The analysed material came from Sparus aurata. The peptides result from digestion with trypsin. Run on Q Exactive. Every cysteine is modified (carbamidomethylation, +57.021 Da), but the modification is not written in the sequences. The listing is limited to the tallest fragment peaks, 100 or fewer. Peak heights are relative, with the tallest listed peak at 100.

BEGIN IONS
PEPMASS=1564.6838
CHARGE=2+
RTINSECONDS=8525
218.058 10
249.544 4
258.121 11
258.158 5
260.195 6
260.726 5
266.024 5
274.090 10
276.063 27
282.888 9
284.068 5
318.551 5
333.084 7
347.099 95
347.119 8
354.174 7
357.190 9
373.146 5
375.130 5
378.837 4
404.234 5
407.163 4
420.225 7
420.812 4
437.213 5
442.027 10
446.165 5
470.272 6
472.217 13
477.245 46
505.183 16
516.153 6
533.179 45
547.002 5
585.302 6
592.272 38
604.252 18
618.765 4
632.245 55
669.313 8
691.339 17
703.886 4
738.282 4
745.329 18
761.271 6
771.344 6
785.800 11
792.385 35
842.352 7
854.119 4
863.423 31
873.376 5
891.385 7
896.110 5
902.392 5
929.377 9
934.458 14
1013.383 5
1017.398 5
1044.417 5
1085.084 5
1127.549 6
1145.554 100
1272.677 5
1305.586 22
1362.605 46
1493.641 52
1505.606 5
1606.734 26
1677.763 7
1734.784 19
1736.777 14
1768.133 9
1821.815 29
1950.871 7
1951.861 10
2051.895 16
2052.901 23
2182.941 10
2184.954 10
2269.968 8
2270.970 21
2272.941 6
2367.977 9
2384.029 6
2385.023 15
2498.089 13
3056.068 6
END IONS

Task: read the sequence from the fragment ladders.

In neutral form, the 2+ precursor at m/z 1564.6838 has a mass of 3127.353 Da.

The y ions, taken from the C-terminus, build up from water plus a proton (19.018):
y2 260.195: +241.177 = a gap (could be K + L/I, in either order)
y3 420.225: +160.030 = C(+57.02)
y4 477.245: +57.020 = G
y5 592.272: +115.027 = D
y6 691.339: +99.067 = V
y7 792.385: +101.046 = T
y8 863.423: +71.038 = A
y9 934.458: +71.035 = A
y11 1145.554: +211.096 = a gap (could be N + P, in either order)
y12 1305.586: +160.032 = C(+57.02)
y13 1362.605: +57.019 = G
y14 1493.641: +131.036 = M
y15 1606.734: +113.093 = L/I
y16 1677.763: +71.029 = A
y17 1734.784: +57.021 = G
y18 1821.815: +87.031 = S
y19 1950.871: +129.056 = E
y21 2182.941: +232.070 = a gap (could be M + T, in either order)
y22 2269.968: +87.027 = S
y23 2384.029: +114.061 = N
The whole peptide (MH+) lies 744.33 above the last y ion, matching an open gap

Start at 1.007 (a proton) and follow the b series from the N-terminus:
b2 276.063: +275.056 = a gap (could be C(+57.02) + D, in either order)
b3 347.099: +71.036 = A
b4 533.179: +186.080 = W
b5 632.245: +99.066 = V
b6 745.329: +113.084 = L/I

Reading, N- to C-terminus: <275.056>AWVLNS<232.070>ESGALMGC<211.096>AATVDGC<241.177> (unresolved stretches are given as masses). Leu and Ile weigh the same, so both are written L.

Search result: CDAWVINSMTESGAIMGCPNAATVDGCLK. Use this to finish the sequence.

275.056 = C(cam)D (calculated 275.058)
232.070 = MT (calculated 232.088)
211.096 = PN (calculated 211.096)
241.177 = LK (calculated 241.179)
The peptide's calculated mass is 3127.354 Da.

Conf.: 99%
Peaks accounted for:
218.058 → GC internal
258.121 → AW internal
260.195 → y_2
276.063 → b_2
333.084 → DGC internal
347.099 → b_3
354.174 → PNAA internal
357.190 → AWV internal
373.146 → DAW internal
420.225 → y_3
446.165 → DGCL internal
470.272 → AWVI internal
472.217 → DAWV internal
477.245 → y_4
505.183 → a_4
533.179 → b_4
592.272 → y_5
604.252 → a_5
632.245 → b_5
691.339 → y_6
745.329 → b_6
792.385 → y_7
842.352 → b_7-NH3
863.423 → y_8
929.377 → b_8-NH3
934.458 → y_9
1127.549 → y_11-H2O
1145.554 → y_11
1305.586 → y_12
1362.605 → y_13
1493.641 → y_14
1505.606 → b_14-NH3
1606.734 → y_15
1677.763 → y_16
1734.784 → y_17
1821.815 → y_18
1950.871 → y_19
1951.861 → y_19 M+1
2051.895 → y_20
2052.901 → y_20 M+1
2182.941 → y_21
2269.968 → y_22
2270.970 → y_22 M+1
2384.029 → y_23
2385.023 → y_23 M+1